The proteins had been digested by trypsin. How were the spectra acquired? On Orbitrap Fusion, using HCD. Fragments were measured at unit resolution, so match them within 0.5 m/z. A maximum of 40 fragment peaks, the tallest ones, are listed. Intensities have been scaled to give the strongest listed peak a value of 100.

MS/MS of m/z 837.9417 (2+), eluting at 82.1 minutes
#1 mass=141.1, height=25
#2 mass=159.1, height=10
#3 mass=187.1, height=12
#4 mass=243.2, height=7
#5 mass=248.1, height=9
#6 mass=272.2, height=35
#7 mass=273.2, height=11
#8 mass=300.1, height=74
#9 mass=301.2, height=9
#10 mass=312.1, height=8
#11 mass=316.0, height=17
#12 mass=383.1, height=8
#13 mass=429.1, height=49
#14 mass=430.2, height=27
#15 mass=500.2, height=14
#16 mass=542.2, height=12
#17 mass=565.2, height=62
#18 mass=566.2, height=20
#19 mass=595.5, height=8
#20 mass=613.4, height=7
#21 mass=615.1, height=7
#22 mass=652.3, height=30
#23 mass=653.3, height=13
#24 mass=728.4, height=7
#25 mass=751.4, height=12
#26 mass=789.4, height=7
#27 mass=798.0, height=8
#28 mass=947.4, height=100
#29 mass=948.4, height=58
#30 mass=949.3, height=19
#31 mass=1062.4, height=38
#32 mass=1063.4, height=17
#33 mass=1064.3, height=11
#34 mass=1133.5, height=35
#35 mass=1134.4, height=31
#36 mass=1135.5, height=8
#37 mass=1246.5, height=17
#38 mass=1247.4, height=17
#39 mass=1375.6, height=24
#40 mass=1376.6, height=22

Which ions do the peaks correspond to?
y2+	248.1
y5+	565.2
y6+	652.3
y7+	751.4
y9+	947.4
y10+	1062.4
y11+	1133.5
y13+	1375.6
b2+	300.1
b3+	429.1
b4+	542.2
b5+	613.4
b6+	728.4
a2+	272.2
y12+ or b12-H2O+	1246.5
immonium W	159.1
y5+ M+1	566.2
y6+ M+1	653.3
y9+ M+1	948.4
y10+ M+1	1063.4
y11+ M+1	1134.4
y13+ M+1	1376.6

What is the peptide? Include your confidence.
IWELADPVVSPGYTK
Certainty: near certain, 99%
Also possible: none

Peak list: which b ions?
b2, b3, b4, b5 and b6.

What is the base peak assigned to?
The peak at m/z 947.4 is y9+: the last 9 residues (PVVSPGYTK), charge 1+.

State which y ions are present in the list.
y2, y5, y6, y7, y9, y10, y11 and y13.